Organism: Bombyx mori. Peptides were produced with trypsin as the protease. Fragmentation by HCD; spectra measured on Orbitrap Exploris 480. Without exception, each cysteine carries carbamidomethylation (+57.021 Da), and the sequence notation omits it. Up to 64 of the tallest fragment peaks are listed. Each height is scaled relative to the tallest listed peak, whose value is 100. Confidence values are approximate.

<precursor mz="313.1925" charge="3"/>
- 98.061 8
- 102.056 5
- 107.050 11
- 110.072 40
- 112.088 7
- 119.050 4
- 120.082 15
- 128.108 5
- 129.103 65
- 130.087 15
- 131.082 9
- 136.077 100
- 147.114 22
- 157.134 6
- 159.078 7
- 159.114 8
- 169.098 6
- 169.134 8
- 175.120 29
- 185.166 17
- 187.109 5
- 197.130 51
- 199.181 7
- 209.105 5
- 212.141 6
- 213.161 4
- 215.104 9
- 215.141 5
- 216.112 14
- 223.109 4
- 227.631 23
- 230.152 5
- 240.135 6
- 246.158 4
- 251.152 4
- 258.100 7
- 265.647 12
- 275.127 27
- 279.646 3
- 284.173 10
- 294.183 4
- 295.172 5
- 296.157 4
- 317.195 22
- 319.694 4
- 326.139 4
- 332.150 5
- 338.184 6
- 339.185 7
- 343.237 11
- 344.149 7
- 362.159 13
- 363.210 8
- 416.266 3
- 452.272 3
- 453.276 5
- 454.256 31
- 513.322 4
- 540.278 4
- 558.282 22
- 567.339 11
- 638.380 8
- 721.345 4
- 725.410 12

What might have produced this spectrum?
IVSALHAAR
How sure: high, 99%

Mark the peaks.
y1 at 175.120 | y2 at 246.158 | y3 at 317.195 | y4 at 454.256 | y4++ at 227.631 | y5 at 567.339 | y5++ at 284.173 | y6 at 638.380 | y6++ at 319.694 | y7 at 725.410 | y7++ at 363.210 | b2 at 213.161 | a2 at 185.166 | imm(H) at 110.072 | imm(R-NH3) at 112.088

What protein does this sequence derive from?
Cullin family profile domain-containing protein (A0A8R2DKM3), residues 176 to 184; number of other genes with the same peptide: 1.